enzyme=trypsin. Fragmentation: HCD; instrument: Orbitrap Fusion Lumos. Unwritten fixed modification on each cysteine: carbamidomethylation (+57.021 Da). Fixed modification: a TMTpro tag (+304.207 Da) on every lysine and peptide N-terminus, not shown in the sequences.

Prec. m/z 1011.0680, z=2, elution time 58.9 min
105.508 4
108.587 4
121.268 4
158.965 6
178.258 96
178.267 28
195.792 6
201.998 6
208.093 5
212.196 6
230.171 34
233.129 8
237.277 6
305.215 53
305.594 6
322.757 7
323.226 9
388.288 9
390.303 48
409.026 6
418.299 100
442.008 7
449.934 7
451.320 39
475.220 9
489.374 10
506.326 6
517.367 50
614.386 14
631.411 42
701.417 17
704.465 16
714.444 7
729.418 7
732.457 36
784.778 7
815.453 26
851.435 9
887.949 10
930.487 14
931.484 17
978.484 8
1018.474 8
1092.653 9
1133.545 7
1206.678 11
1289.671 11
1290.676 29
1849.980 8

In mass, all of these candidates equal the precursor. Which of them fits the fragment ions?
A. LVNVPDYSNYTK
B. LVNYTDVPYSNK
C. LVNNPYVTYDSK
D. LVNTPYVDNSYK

Choice D, LVNTPYVDNSYK. Compare the matched b and y ions: 4 for A, 6 for B, 4 for C and 11 for D.

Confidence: 99%
Fragment assignments: y1 +K at 451.320, y2 +Y at 614.386, y3 +S at 701.417, y4 +N at 815.453, y5 +D at 930.487, y8 +PYV at 1289.671, b1 +L at 418.299, b2 +V at 517.367, b3 +N at 631.411, b4 +T at 732.457, b8 at 1206.678, b4-H2O at 714.444, a1 at 390.303, a2 at 489.374, a4 at 704.465, int(PYVD) at 475.220, whole tag at 305.215, y5 M+1 at 931.484